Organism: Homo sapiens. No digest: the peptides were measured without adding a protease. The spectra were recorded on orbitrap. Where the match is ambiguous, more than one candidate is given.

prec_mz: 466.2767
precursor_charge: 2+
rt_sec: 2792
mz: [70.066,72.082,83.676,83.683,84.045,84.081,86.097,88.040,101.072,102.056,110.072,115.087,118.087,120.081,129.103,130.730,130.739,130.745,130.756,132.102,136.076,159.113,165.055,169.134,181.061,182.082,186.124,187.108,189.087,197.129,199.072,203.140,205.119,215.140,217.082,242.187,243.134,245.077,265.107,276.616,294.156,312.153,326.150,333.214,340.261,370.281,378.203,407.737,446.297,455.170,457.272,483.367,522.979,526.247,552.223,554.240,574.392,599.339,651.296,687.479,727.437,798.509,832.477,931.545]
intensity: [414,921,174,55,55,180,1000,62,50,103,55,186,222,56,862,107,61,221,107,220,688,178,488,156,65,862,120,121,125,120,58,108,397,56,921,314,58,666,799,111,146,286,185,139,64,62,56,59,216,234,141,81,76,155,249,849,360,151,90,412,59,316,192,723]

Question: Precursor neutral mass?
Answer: Evaluating 2 × (m/z − 1.00728) gives 930.539 Da.

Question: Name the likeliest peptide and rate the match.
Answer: DELKLKSV
Assignment confidence: 0.99

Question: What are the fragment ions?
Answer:
m/z 86.097: imm L/I
m/z 72.082: imm V
m/z 217.082: a2
m/z 931.545: precursor
m/z 245.077: b2
m/z 687.479: y6
m/z 205.119: y2
m/z 574.392: y5
m/z 798.509: y7-H2O
m/z 118.087: y1
m/z 446.297: y4
m/z 84.081: imm K-NH3
m/z 599.339: b5
m/z 457.272: precursor-H2O++
m/z 333.214: y3
m/z 187.108: y2-H2O
m/z 102.056: imm E
m/z 483.367: internal-LKLK
m/z 370.281: internal-KLK
m/z 88.040: a1
m/z 727.437: b6
m/z 407.737: b7++
m/z 215.140: y4-NH3++
m/z 84.045: imm E-H2O

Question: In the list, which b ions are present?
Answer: b2, b5, b6 and b7.

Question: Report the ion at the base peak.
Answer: The ion imm L/I accounts for m/z 86.097: the immonium ion of leucine or isoleucine.

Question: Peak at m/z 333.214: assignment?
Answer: m/z 333.214 is assigned as y3, that is, the last 3 residues (KSV), charge 1+.

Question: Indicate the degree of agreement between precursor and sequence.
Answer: Calculated m/z: 466.2766; error: +0.3 ppm.